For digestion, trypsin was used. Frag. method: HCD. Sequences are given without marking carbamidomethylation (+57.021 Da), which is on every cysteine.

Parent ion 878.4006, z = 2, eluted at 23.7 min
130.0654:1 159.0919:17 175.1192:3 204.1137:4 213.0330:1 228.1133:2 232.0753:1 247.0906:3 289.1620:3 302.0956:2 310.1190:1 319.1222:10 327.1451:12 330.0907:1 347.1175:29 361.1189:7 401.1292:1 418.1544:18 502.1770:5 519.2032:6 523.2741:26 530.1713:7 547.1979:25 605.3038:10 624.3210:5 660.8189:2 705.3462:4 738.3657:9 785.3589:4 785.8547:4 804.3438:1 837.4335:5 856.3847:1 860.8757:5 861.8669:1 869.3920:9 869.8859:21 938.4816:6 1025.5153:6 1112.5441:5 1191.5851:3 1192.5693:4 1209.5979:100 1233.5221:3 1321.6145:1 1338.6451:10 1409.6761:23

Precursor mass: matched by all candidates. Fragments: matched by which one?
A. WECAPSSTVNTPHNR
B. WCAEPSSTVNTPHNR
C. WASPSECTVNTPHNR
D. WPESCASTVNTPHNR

B (WCAEPSSTVNTPHNR). Count of matched b and y ions: 14 for A, 19 for B, 9 for C and 10 for D.

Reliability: 99%
Peak labels:
mz,ion
1209.5979,y11
347.1175,b2
523.2741,y4
547.1979,b4
1409.6761,y13
869.8859,prec-NH3 2+
418.1544,b3
159.0919,Imm-W
605.3038,y11 2+
1338.6451,y12
319.1222,a2
738.3657,y6
869.3920,prec-H2O 2+
361.1189,internal CAE
519.2032,a4
1025.5153,y9
938.4816,y8
837.4335,y7
624.3210,y5
1112.5441,y10
785.8547,y14 2+ M+1
785.3589,y14 2+
705.3462,y13 2+
1192.5693,y11-NH3
1233.5221,b11
289.1620,y2
1191.5851,y11-H2O
175.1192,y1
660.8189,y12-H2O 2+
232.0753,internal CA
1321.6145,y12-NH3